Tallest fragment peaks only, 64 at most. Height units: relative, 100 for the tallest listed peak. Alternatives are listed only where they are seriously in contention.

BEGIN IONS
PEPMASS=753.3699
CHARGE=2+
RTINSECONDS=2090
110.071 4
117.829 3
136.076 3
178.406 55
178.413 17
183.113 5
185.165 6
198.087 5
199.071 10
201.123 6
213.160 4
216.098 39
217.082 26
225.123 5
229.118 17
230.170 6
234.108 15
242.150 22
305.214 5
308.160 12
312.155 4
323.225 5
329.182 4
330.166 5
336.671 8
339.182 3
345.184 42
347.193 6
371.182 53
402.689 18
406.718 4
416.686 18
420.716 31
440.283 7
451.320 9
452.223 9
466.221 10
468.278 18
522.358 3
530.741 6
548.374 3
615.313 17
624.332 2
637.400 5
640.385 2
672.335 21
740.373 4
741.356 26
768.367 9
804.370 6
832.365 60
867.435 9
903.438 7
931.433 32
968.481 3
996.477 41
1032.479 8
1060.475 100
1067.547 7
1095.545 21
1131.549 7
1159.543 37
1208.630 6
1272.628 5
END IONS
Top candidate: (tmtpro)-YM(ox)GC(cam)VEVLQS
Probability: 0.99
Mods: a TMTpro tag on the N-terminus, oxidation on M2 and carbamidomethylation on C4 | Theoretical neutral mass: 1504.7226 Da | Intensity explained: 59% | Cleavages seen: 8 of 9 | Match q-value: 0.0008 | Observed mass: 1504.725 Da | Peptide ends: one end was not made by the enzyme
Ions assigned: 136.076 -> imm. Y; 185.165 -> VL-CO internal; 201.123 -> VE-CO internal; 213.160 -> VL internal; 216.098 -> y2-H2O; 217.082 -> y2-NH3; 229.118 -> VE internal; 234.108 -> y2; 242.150 -> LQ internal; 305.214 -> intact tag; 329.182 -> y3-H2O; 330.166 -> y3-NH3; 347.193 -> y3; 440.283 -> a1; 468.278 -> b1; 615.313 -> b2; 672.335 -> b3; 768.367 -> b4-CH4SO; 804.370 -> a4; 832.365 -> b4; 867.435 -> b5-CH4SO; 903.438 -> a5; 931.433 -> b5; 996.477 -> b6-CH4SO; 1032.479 -> a6; 1060.475 -> b6; 1095.545 -> b7-CH4SO; 1131.549 -> a7; 1159.543 -> b7; 1208.630 -> b8-CH4SO; 1272.628 -> b8

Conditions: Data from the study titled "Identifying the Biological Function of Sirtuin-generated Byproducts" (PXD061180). This sample is of Homo sapiens origin. Sample conditions: strain: HCT116; material: cell lysate; extract: soluble fraction after 48-58 °C heat gradient; multiplexed treatments: water control, O-acetyl-ADP-ribose, ADP-ribose, nicotinamide, NAD, AMP (1 mM each). Proteins were cut into peptides with trypsin. Note that the data were acquired on Orbitrap Fusion Lumos with HCD fragmentation.